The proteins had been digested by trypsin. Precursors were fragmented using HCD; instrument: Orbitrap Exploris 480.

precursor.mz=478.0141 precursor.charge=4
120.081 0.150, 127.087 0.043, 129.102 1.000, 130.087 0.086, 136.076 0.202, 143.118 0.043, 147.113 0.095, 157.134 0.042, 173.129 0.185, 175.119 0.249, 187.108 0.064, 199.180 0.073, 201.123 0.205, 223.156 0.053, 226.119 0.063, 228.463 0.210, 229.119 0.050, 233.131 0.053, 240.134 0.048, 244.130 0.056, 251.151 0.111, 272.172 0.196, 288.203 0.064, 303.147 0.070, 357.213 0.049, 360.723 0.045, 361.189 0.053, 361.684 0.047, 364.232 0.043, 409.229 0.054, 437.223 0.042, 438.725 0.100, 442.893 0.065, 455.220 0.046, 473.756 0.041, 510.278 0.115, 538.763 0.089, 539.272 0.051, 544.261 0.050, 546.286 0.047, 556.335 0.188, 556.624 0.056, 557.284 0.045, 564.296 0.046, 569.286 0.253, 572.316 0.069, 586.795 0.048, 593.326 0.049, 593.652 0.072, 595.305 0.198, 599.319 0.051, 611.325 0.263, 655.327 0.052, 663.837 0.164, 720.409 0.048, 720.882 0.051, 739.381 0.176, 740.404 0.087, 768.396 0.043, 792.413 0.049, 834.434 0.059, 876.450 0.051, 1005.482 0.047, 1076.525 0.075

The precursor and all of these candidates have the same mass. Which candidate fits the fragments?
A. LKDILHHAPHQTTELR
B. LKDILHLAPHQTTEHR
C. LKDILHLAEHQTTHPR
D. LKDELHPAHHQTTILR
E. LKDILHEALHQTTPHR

Choice C (LKDILHLAEHQTTHPR). Matched b and y ions stand at 10 for A, 12 for B, 19 for C, 6 for D and 15 for E.

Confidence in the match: 99%
Identified fragments: {"175.119": "y1", "272.172": "y2", "409.229": "y3", "510.278": "y4", "611.325": "y5", "739.381": "y6", "876.450": "y7", "438.725": "y7^2", "1005.482": "y8", "1076.525": "y9", "538.763": "y9^2", "595.305": "y10^2", "663.837": "y11^2", "442.893": "y11^3", "834.434": "y14^2", "556.624": "y14^3", "599.319": "y15^3", "357.213": "b3", "360.723": "b6^2", "361.189": "y6-H2O^2", "361.684": "y6-NH3^2", "586.795": "y10-NH3^2", "655.327": "y11-NH3^2", "768.396": "y13-NH3^2", "473.756": "precursor-NH3^4", "364.232": "ILH internal"}